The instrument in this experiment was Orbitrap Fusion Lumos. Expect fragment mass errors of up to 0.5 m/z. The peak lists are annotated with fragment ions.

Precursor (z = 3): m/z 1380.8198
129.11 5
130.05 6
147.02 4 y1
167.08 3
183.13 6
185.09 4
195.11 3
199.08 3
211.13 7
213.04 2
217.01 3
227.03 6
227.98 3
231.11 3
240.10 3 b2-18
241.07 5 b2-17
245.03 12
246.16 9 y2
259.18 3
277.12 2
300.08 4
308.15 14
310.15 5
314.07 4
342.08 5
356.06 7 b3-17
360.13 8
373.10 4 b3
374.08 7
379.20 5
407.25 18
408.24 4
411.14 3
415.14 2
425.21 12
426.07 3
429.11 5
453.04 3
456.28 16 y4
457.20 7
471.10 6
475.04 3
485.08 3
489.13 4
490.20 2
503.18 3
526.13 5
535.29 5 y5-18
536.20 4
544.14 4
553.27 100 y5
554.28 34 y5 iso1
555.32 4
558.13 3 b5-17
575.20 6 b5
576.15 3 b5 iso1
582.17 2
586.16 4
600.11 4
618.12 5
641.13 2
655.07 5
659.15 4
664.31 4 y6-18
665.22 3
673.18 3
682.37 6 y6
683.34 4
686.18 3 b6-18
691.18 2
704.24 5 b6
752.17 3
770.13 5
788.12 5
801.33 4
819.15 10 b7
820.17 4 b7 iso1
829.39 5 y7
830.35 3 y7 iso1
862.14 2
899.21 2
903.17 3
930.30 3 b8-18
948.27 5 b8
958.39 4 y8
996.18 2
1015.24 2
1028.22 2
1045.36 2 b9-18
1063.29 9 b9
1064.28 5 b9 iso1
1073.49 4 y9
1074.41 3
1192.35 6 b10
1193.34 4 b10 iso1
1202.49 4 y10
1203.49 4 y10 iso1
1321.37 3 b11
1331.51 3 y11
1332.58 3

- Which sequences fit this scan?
  KEDSDEDEDEEDEDDS(+79.97)DEDEDDEEEDEFEPPIVK [very high]

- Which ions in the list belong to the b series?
  b3, b5, b6, b7, b8, b9, b10 and b11.

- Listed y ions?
  y1, y2, y4, y5, y6, y7, y8, y9, y10 and y11.